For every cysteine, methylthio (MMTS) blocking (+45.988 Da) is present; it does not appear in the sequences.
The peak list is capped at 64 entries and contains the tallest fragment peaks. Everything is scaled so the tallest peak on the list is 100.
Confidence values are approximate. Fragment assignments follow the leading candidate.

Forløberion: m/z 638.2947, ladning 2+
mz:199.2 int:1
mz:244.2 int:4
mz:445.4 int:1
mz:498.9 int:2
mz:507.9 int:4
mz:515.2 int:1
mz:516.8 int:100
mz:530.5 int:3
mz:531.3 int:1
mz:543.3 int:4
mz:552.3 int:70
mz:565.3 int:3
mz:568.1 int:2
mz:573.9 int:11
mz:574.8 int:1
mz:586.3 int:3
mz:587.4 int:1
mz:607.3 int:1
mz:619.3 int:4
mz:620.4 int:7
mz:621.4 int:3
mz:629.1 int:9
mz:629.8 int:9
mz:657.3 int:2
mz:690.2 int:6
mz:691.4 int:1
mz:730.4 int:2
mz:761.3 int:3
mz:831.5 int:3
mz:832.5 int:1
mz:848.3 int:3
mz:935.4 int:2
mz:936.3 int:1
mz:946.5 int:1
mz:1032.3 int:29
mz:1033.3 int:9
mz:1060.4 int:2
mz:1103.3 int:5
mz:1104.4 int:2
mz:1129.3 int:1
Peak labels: 515.2 b6; 516.8 y10^2; 543.3 y11-H2O^2; 552.3 y11^2; 586.3 b7; 587.4 b7+i; 619.3 y5; 629.1 precursor-H2O^2; 657.3 b8; 690.2 y6; 691.4 y6+i; 761.3 y7; 831.5 y8-NH3; 832.5 y8-NH3+i; 848.3 y8; 935.4 y9; 936.3 y9+i; 1032.3 y10; 1033.3 y10+i; 1103.3 y11; 1104.4 y11+i
Best match: TAAPSSAANENDK 99%
Mods: none
Chemical formula: C50H82N16O23
Theoretical neutral mass: 1274.5739 Da
Backbone bonds with an ion: 7 of 12
Order not shown by the fragments: T1-A2, N9-K13

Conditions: Organism of origin: Bemisia tabaci. Adults ground in liquid nitrogen, TCA-acetone precipitation, urea solubilisation, DTT reduction, MMTS blocking, trypsin digestion, SPE desalting; nanoLC C18 on LTQ Orbitrap Velos, top-10 DDA, triplicate injections with blanks. Sample conditions: material: whole adult insects; medium: cotton seedlings. Digestion enzyme: trypsin. The mass spectrometer used for acquisition was LTQ Orbitrap Velos. Low-resolution MS/MS; allow 0.5 m/z on fragment masses.